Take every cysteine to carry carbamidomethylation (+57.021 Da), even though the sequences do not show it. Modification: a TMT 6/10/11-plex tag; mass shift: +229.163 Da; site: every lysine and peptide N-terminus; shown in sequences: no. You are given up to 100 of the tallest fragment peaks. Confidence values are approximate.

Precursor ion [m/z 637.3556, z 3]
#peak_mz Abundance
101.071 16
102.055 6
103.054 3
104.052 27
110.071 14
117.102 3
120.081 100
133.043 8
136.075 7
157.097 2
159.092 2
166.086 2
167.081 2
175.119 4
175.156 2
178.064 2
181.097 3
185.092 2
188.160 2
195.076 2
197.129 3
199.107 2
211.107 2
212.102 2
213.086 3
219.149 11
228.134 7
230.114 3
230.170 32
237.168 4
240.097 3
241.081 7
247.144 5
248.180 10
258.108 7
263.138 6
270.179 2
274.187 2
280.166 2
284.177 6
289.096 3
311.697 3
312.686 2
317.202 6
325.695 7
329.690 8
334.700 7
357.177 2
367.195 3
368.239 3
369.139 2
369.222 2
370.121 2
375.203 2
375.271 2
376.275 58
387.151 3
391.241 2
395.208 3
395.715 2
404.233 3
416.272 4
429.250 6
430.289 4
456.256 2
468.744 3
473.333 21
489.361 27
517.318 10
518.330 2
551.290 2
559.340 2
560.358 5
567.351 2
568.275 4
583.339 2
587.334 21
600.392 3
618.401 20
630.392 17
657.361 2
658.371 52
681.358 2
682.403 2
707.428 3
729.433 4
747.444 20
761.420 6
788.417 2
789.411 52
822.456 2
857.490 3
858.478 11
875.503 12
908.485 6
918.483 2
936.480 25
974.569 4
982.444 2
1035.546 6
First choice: SVGNAMFVQEELK
Certainty: 99%
Other possibilities: none in contention
Formula: C79[13C]8H142N18[15N]2O25S
Theoretical neutral mass: 1909.0385 Da
Error: +3.4 ppm
Matched intensity: 70%
Bonds covered: 11 of 12
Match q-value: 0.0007
Precursor neutral mass: 1909.045 Da
Annotated peaks: Imm-F 120.081; y1 376.275; b6 789.411; b5 658.371; whole tag 230.170; y2 489.361; Imm-M 104.052; b7 936.480; b4 587.334; y3 618.401; y4 747.444; Imm-Q 101.071; y5 875.503; y5-NH3 858.478; internal-FV-CO 219.149; internal-VQ 228.134; internal-QE 258.108; y5-H2O++ 429.250; b1 317.202; b8 1035.546; a7 908.485; a6 761.420; Imm-E 102.055; internal-FV 247.144; b2 416.272; y4-H2O 729.433; y6 974.569; y5-H2O 857.490; internal-QE-H2O 240.097; y3-H2O 600.392; internal-QE-CO 230.114; internal-QEE 387.151; y12-H2O++ 788.417; a4 559.340; internal-VQE 357.177; internal-FVQ 375.203; internal-QEE-H2O 369.139; internal-VG 157.097

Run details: The sample under study is from Bos taurus. Experimental condition: material: serum; time: 12-24 h after calving; mixed groups: retained placenta and physiologic puerperium samples plus pooled internal standard. Cleaved with trypsin. Acquisition instrument: Q Exactive.